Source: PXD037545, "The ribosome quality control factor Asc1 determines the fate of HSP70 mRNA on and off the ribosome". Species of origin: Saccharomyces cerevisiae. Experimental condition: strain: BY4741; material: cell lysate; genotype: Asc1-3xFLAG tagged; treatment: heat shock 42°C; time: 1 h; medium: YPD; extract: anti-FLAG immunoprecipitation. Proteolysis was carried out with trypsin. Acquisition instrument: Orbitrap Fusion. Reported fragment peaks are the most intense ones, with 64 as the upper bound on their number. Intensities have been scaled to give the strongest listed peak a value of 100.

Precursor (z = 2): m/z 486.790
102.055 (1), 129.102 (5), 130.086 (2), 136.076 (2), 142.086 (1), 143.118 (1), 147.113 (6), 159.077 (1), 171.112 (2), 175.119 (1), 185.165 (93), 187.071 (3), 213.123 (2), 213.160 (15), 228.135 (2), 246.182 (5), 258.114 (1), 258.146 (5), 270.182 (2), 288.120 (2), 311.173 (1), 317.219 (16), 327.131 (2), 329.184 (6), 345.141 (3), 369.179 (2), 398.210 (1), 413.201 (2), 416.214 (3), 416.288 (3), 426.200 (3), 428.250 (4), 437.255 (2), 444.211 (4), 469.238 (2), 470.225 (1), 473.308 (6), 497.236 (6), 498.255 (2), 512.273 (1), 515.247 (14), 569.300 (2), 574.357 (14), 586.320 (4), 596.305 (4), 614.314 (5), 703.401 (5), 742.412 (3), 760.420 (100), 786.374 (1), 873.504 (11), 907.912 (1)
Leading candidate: VIGETGVAVK
Confidence: 99%
PTMs: none
Chemical formula: C43H77N11O14
Bonds covered: 9 of 9
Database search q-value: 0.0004
Protein match: Translation machinery-associated protein 64 (TMA64, Q04600)
Position in protein: 155-164
Species: Saccharomyces cerevisiae
Order not fixed by the main ion series: none
Assigned peaks: immonium E 102.055 | y(1)-H2O 129.102 | y(1)-NH3 130.086 | internal IG-CO 143.118 | y(1) 147.113 | internal TG 159.077 | internal IG 171.112 | a(2) 185.165 | internal GE 187.071 | b(2) 213.160 | internal GVA 228.135 | y(2) 246.182 | internal TGV 258.146 | b(3) 270.182 | internal GET 288.120 | y(3) 317.219 | internal TGVA 329.184 | internal GETG 345.141 | y(4) 416.288 | y(9)-H2O^2+ 428.250 | y(9)^2+ 437.255 | y(5) 473.308 | y(6) 574.357 | y(7) 703.401 | y(8)-H2O 742.412 | y(8) 760.420 | y(9) 873.504